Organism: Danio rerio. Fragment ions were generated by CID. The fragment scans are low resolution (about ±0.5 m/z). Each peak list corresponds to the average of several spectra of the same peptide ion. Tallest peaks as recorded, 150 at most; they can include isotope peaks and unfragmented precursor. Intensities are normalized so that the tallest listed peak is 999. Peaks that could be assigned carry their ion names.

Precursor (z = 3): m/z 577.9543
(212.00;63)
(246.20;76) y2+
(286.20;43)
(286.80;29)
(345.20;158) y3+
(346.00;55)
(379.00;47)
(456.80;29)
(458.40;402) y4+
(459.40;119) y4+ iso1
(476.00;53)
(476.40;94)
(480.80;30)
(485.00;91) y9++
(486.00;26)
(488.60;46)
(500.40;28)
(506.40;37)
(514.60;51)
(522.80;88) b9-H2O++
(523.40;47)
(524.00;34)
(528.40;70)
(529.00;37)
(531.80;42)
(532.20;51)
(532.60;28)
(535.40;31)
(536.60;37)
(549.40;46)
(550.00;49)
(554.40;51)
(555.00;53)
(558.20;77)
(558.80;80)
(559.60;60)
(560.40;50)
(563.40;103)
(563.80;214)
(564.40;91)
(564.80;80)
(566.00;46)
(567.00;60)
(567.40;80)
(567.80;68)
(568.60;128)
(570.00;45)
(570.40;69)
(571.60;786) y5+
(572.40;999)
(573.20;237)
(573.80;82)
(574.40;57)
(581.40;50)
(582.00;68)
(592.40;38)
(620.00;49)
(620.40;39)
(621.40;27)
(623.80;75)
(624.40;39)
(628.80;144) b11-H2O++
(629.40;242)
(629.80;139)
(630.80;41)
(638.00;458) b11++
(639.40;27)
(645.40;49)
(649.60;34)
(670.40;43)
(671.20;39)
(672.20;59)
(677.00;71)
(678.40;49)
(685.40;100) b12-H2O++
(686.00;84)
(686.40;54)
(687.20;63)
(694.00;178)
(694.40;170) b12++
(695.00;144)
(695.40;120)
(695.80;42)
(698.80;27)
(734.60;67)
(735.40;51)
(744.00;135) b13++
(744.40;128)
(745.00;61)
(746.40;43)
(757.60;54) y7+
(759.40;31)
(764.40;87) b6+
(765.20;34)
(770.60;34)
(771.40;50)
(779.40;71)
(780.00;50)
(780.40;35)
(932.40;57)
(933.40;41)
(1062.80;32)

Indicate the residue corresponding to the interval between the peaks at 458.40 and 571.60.
A gap of 113.20 fits leucine or isoleucine (L/I), residue mass 113.08.

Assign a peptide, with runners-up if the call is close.
DTHC[Carbamidomethyl]YSPNSVLIVAR 99%

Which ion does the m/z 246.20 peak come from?
At m/z 246.20: y2+, corresponding to the last 2 residues (AR), charge 1+.